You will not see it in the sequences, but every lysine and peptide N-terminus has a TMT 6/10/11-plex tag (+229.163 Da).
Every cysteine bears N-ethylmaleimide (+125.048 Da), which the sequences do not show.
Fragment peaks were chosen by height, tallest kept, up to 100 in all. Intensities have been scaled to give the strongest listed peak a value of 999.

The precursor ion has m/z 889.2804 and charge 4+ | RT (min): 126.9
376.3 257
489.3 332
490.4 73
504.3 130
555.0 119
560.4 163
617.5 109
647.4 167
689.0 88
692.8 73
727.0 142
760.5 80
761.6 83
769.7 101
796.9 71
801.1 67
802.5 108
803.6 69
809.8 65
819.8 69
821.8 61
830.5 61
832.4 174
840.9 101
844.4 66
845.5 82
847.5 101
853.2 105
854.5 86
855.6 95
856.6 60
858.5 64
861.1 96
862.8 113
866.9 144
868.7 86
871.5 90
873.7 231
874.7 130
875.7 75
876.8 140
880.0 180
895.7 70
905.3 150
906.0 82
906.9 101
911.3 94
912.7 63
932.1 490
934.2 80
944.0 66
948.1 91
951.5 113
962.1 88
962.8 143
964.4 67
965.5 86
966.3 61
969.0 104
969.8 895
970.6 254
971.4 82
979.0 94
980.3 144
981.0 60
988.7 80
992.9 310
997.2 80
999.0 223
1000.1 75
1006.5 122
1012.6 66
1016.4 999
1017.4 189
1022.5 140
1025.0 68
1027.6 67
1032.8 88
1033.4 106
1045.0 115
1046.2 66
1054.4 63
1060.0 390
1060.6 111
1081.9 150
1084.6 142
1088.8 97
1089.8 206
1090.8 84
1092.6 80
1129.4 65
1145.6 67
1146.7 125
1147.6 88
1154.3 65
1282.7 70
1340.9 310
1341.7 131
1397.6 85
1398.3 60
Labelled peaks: y1 = 376.3; y2 = 489.3; y2 isotope = 490.4; b6++ = 555.0; y3 = 560.4; y4 = 647.4; y5 = 760.5; y6-H2O = 855.6; a4 = 868.7; b13++ = 905.3; b15++ = 1033.4; b16++ = 1089.8; y9 = 1146.7; y9 isotope = 1147.6; b21++ = 1340.9; b22++ = 1397.6
Top hit: KVPILVAQEGDSLQQLNDSSVIISALK picked at isotope +1 - fairly high, 85% / something else - very low, 15%
Molecular formula: C150[13C]12H277N36[15N]3O48
Theoretical neutral mass: 3552.0747 Da
Matched intensity: 18%
Protein: Prostaglandin E synthase 2 (Ptges2, Q8BWM0)
Taxon: Mus musculus
Stretches of unproven order: K1-V6, A7-L13, N17-D18, S19-V21

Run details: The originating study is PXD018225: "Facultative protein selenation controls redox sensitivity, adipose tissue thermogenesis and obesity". Source organism: Mus musculus. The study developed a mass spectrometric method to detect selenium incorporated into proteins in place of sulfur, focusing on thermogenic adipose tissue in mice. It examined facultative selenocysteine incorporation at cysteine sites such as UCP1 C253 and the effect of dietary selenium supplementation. The protease here was trypsin. These are CID spectra acquired on LTQ Orbitrap Velos. Expect fragment mass errors of up to 0.5 m/z.